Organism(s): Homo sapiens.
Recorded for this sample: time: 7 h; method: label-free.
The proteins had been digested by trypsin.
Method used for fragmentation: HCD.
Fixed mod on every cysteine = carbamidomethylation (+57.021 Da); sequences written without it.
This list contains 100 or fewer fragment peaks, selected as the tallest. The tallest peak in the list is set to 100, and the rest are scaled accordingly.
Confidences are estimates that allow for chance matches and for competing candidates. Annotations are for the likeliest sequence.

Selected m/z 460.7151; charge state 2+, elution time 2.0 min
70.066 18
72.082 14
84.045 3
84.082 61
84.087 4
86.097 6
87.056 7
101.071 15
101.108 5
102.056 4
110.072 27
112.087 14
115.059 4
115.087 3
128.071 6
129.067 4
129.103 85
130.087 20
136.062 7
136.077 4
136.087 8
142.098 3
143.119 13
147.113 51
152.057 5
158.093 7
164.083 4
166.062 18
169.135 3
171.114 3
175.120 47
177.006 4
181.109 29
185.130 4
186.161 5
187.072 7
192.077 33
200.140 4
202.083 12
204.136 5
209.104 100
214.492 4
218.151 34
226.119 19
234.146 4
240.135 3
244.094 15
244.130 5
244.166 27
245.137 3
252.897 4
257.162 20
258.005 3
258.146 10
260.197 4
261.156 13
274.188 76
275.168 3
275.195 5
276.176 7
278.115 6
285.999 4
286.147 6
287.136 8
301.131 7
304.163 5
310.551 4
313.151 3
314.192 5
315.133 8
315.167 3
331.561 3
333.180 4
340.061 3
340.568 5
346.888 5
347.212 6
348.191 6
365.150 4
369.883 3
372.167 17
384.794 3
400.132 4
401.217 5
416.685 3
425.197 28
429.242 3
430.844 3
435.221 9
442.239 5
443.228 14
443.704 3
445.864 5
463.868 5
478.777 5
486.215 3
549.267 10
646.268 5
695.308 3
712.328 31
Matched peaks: 84.08 is K-NH3 immonium; 87.06 is N immonium; 101.11 is K immonium; 110.07 is H immonium; 129.10 is y1-H2O; 130.09 is y1-NH3; 136.08 is Y immonium; 147.11 is y1; 181.11 is a2; 209.10 is b2; 244.13 is y2-NH3; 261.16 is y2; 348.19 is y3; 372.17 is b3; 416.69 is y7-NH3²⁺; 425.20 is y7²⁺; 435.22 is y4; 486.22 is b4; 549.27 is y5; 695.31 is y6-NH3; 712.33 is y6
Proposed peptide: AHYNSSNK
Confidence in the match: firm, 99%
Modifications: none; Chemical formula: C38H57N13O14; Calculated monoisotopic mass: 919.4148 Da; Mass error: +0.9 ppm; Cleavages seen: 7 of 7; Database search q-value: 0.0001; Species: Homo sapiens; Measured neutral mass: 919.416 Da; Order not shown by the fragments: none